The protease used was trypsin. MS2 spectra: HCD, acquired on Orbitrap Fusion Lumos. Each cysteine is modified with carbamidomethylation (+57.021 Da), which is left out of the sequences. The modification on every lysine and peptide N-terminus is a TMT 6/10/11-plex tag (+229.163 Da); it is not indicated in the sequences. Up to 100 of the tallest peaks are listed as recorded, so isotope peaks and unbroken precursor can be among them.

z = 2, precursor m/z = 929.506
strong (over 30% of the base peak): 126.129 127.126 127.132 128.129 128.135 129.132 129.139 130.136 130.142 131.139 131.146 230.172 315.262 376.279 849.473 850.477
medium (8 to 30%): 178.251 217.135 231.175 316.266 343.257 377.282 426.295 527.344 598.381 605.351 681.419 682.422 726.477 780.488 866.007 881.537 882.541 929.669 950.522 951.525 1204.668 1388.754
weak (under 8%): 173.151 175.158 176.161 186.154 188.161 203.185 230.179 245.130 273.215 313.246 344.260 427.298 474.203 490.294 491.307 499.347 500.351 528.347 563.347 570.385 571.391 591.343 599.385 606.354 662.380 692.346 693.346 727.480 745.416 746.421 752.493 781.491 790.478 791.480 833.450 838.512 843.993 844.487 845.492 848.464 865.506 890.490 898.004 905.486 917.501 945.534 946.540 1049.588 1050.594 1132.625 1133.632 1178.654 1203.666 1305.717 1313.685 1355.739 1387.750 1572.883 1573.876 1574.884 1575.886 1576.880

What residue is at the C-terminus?
K, that is, lysine.

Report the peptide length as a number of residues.
The peptide has 12 residues.

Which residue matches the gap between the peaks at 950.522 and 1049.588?
The observed gap, 99.066, agrees with the residue mass of valine (V), 99.068.

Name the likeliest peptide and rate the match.
IM(ox)TAM(ox)VTPFNDK
Estimated probability: 99%
Next best: none in contention

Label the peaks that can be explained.
y1 (376.279); y2 (491.307); y3 (605.351); y5 (849.473); y6 (950.522); y7 (1049.588); b1 (343.257); b2 (490.294); b3 (591.343); b4 (662.380); y8-CH4SO (1132.625); y9-CH4SO (1203.666); b2-CH4SO (426.295); b3-CH4SO (527.344); b4-CH4SO (598.381); b5-CH4SO (745.416); b6-CH4SO (844.487); b7-CH4SO (945.534); a1 (315.262); a3 (563.347); int. PFND (474.203); whole tag (230.172); reporter ion (126.129); reporter ion (127.126); reporter ion (127.132); reporter ion (128.129); reporter ion (128.135); reporter ion (129.132); reporter ion (129.139); reporter ion (130.136); reporter ion (130.142); reporter ion (131.139); reporter ion (131.146); whole tag 13C (231.175); a1 13C (316.266); b1 13C (344.260); y1 13C (377.282); b2-CH4SO 13C (427.298); b3-CH4SO 13C (528.347); b4-CH4SO 13C (599.385); y3 13C (606.354); b5-CH4SO 13C (746.421); b6-CH4SO 13C (845.492); y5 13C (850.477); b7-CH4SO 13C (946.540); y6 13C (951.525); y7 13C (1050.594)

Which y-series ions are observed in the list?
y1, y2, y3, y5, y6 and y7.

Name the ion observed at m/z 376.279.
The ion observed at m/z 376.279 is y1. It represents the last residue (K), charge 1+.